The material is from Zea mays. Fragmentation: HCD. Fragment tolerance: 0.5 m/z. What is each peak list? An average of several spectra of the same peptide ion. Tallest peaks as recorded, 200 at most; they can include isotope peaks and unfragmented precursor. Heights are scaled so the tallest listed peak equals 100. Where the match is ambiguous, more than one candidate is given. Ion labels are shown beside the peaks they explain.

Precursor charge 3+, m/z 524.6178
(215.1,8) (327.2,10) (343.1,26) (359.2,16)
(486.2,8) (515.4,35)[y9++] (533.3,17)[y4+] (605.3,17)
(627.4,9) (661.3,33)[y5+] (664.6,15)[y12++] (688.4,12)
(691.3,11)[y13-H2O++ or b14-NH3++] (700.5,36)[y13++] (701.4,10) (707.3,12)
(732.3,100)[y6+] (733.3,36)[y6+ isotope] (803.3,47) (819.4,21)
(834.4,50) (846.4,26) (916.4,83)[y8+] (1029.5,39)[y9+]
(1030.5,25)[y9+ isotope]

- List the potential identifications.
  TAAEGLLAIAQDDKR [confident]

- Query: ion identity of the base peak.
  The peak at m/z 732.3 is the ion y6+, which here means the last 6 residues (AQDDKR), charge 1+.